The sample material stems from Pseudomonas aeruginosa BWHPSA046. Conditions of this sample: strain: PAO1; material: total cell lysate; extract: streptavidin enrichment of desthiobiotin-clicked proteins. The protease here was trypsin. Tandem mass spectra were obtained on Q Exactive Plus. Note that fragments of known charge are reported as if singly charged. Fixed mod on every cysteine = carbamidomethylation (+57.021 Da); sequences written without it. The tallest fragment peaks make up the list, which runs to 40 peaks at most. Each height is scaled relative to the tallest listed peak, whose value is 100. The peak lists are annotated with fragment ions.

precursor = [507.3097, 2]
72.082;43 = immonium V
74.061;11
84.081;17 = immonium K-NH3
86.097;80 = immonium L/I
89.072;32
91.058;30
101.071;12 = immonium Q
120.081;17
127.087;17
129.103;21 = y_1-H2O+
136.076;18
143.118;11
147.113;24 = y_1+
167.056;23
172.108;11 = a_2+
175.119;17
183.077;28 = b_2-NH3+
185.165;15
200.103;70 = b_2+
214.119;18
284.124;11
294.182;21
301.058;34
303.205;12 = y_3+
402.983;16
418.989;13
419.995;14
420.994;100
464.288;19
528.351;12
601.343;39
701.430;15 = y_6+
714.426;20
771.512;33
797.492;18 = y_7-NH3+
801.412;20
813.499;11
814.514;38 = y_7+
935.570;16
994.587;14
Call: AQLNK[Carbamyl]LGVK (0.90)
Molecular formula: C44H80N14O13 | Theoretical neutral mass: 1012.6029 Da | Precursor error: +1.9 ppm | Intensity explained: 39% | Protein match: Amino acid binding protein (PA4913, Q9HUQ0) | Protein positions: 187-195 | Species: Pseudomonas aeruginosa | Observed mass: 1012.605 Da | Stretches of unproven order: A1-Q2, N4-L6, G7-V8